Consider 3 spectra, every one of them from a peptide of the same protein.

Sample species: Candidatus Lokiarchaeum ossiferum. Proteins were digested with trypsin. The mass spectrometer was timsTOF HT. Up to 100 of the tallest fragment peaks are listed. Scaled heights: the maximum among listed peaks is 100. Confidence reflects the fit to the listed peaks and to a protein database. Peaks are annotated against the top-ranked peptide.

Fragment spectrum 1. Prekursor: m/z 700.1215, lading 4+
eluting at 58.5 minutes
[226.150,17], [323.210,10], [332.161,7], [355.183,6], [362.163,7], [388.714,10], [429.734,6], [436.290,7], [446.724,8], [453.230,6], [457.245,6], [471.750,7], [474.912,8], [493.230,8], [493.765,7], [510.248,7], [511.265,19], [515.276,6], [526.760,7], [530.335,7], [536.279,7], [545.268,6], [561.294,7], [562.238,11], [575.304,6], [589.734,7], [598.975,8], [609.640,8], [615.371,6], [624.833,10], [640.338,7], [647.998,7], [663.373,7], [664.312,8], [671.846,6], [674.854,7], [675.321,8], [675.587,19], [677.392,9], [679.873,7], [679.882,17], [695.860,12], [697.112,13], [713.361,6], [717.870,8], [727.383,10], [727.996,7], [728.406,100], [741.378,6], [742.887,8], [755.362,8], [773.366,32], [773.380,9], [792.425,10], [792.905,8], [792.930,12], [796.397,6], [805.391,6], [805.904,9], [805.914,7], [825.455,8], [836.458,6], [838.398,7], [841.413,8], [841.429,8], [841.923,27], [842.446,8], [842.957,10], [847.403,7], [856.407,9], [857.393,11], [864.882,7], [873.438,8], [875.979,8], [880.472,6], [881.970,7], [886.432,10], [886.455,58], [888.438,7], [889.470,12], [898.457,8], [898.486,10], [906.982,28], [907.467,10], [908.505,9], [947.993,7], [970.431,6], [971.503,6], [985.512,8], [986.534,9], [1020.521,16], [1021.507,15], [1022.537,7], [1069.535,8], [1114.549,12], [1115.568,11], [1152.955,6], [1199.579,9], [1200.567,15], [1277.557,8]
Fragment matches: y5 at 530.34; y6 at 677.39; y7 at 792.43; y9 at 1020.52; y12²⁺ at 679.88; y13²⁺ at 728.41; y14²⁺ at 792.93; y15²⁺ at 842.45; y16²⁺ at 906.98; b5 at 515.28; b7 at 773.37; b8 at 886.46; b9 at 985.51; b10 at 1114.55; b12²⁺ at 671.85; b16²⁺ at 889.47; y8-H2O²⁺ at 453.23; y16-NH3²⁺ at 898.46; y17-NH3²⁺ at 947.99; b7-H2O at 755.36; b16-H2O²⁺ at 880.47; parent-NH3⁴⁺ at 695.86; int. PPK at 323.21; int. PPKI at 436.29
Leading candidate: SEGKIEEIVEVEPPKIPMDFAQALK
Assignment confidence: confident

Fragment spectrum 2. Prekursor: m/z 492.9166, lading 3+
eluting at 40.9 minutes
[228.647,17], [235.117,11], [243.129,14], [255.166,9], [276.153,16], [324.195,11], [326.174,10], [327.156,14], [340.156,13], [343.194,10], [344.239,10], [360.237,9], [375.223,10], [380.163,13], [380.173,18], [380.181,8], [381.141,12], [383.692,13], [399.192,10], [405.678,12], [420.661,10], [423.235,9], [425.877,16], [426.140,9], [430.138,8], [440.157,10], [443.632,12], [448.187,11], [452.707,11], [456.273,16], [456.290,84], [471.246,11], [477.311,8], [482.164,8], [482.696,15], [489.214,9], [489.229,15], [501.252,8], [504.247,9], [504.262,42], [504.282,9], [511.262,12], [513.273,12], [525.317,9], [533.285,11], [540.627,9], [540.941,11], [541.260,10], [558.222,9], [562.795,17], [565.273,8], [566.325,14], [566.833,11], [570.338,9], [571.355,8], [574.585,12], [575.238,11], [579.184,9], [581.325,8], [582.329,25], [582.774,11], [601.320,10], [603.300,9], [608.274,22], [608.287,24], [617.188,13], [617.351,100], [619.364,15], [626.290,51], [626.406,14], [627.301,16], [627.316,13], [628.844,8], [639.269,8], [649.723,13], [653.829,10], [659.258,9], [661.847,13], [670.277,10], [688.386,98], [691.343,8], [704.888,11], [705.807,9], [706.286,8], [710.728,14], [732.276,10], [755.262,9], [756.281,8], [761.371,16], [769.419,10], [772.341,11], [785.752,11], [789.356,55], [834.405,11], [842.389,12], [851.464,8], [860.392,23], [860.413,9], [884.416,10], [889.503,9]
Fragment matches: y2 at 276.15; y3 at 375.22; y4 at 504.26; y5 at 617.35; y6 at 688.39; y7 at 851.46; b2 at 235.12; b4 at 511.26; b5 at 626.29; b6 at 789.36; b7 at 860.39; b3-H2O at 380.17; b5-H2O at 608.29; b7-H2O at 842.39; int. LEVE at 471.25
Leading candidate: HPYLDYALEVEK
Assignment confidence: confident

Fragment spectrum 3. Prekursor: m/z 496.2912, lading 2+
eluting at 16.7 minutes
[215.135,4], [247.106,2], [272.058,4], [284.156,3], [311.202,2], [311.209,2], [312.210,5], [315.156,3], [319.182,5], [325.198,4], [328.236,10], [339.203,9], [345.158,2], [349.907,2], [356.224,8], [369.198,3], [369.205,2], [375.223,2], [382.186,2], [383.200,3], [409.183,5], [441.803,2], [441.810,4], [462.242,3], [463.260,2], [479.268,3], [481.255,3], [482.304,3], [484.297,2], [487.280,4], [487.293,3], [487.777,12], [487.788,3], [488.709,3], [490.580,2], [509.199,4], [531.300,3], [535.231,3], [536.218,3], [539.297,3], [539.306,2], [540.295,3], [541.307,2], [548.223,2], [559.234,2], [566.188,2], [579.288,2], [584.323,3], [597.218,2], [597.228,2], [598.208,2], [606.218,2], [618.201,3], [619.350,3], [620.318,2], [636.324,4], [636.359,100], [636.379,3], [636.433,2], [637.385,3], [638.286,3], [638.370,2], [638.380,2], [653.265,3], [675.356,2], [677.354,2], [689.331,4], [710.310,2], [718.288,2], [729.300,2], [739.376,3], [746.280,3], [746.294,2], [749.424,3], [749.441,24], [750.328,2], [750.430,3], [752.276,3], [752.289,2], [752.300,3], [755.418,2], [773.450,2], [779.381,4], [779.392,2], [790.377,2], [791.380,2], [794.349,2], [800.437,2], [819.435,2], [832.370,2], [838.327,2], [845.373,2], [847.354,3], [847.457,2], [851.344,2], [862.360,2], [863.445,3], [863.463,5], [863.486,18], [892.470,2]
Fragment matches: y3 at 369.20; y5 at 539.31; y6 at 636.36; y7 at 749.44; y7²⁺ at 375.22; y8 at 863.49; b3 at 356.22; b3-NH3 at 339.20; b8-NH3 at 800.44; a3 at 328.24; parent-H2O²⁺ at 487.29; parent-NH3²⁺ at 487.78
Leading candidate: KNIPGIGHR
Assignment confidence: confident

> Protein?
ATP citrate synthase (NEF87_000072, A0ABY6HJT3).

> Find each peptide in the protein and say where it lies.
SEGKIEEIVEVEPPKIPMDFAQALK (322-346), KNIPGIGHR (485-493), HPYLDYALEVEK (518-529).

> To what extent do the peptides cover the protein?
That is 46 of 610 residues, so 8%.